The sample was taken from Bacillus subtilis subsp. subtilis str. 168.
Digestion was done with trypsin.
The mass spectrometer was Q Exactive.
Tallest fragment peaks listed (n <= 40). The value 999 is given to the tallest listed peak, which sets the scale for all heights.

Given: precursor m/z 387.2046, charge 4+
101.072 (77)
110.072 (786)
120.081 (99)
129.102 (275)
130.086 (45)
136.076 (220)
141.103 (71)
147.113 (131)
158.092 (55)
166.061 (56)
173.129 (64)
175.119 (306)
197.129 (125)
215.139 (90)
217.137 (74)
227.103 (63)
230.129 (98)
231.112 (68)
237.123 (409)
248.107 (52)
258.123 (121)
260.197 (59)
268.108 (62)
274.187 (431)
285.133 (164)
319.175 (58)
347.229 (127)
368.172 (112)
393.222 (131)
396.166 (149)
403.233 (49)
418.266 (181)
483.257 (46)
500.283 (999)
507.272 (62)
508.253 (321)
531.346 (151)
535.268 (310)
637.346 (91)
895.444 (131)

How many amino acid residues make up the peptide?
12 residues in total.

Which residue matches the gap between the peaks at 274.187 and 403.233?
The spacing comes out at 129.046. That corresponds to glutamate (E), residue mass 129.043.

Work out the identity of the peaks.
175.119,y1
274.187,y2
403.233,y3
500.283,y4
637.346,y5
319.175,y5²⁺
158.092,b2²⁺
535.268,b4
483.257,y4-NH3
895.444,y7-NH3
231.112,b3-NH3²⁺
507.272,a4
227.103,internal PE
285.133,internal FH
101.072,Imm-Q
110.072,Imm-H
120.081,Imm-F
136.076,Imm-Y

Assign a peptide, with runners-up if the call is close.
KWYGVQFHPEVR [0.99]